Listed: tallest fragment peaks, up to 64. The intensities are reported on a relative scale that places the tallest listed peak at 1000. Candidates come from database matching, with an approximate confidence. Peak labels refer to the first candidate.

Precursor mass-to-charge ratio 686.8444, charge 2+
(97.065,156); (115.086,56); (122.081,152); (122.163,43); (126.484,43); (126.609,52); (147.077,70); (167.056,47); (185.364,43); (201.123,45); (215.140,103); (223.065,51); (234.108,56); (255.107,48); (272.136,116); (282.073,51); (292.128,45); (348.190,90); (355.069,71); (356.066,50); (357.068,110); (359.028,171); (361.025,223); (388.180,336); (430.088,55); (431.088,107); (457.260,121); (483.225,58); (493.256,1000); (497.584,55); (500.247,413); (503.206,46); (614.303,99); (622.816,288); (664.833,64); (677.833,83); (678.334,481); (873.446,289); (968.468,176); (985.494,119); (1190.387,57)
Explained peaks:
- y1 +Q, 147.077
- y2 +S, 234.108
- y4 +PG, 388.180
- y5 +D, 503.206
- y8 +TLR, 873.446
- b2 +RD, 272.136
- b4 +ID, 500.247
- b8, 985.494
- b8(2+), 493.256
- b2-NH3, 255.107
- b4-NH3, 483.225
- b8-NH3, 968.468
- precursor-H2O(2+), 677.833
- precursor-NH3(2+), 678.334
- int. TL, 215.140
Proposed peptides:
* RDIDTLRDPGSQ: almost certain
PTMs: none; Molecular formula: C55H93N19O22; Theoretical neutral mass: 1371.6743 Da; Intensity explained: 59%; Cleavages seen: 6 of 11; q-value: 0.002; Species: Homo sapiens; Residues the ladder does not order: R1-D2, I3-D4, T5-R7, P9-G10

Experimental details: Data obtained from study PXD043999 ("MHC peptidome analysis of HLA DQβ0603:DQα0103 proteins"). The sample analysed here came from Homo sapiens. Sample conditions: material: EBV-transformed B cell line, HLA-DQ peptidome. Protease treatment was omitted before the peptides were measured. Instrument and fragmentation method: Q Exactive, HCD.